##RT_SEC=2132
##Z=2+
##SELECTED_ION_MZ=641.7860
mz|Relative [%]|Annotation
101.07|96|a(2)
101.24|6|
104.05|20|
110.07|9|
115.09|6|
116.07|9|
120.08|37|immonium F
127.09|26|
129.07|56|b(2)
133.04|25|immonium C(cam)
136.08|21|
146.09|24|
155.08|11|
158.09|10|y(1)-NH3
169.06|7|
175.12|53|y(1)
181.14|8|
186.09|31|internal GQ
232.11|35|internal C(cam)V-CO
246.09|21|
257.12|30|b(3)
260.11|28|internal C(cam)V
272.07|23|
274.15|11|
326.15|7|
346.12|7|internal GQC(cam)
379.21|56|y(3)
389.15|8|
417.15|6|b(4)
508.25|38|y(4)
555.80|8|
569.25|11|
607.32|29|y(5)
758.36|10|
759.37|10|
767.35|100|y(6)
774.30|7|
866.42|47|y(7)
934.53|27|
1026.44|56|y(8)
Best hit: AGQC(cam)VC(cam)VEGFR - 99%
Modified residues: carbamidomethylation on C4 and carbamidomethylation on C6; Molecular formula: C52H83N17O17S2; Theoretical neutral mass: 1281.5594 Da; Bonds covered: 8 of 10; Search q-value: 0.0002; Measured neutral mass: 1281.557 Da

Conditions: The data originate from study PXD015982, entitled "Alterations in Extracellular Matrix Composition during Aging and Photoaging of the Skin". Sample source (organism): Homo sapiens. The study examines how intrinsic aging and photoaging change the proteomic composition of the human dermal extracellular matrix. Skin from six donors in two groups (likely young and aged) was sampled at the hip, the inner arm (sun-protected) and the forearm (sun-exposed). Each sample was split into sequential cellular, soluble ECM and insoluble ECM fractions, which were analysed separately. Recorded for this sample: material: skin, forearm (sun-exposed). The peptides result from digestion with trypsin. Measurements were performed with LTQ Orbitrap Velos as the instrument.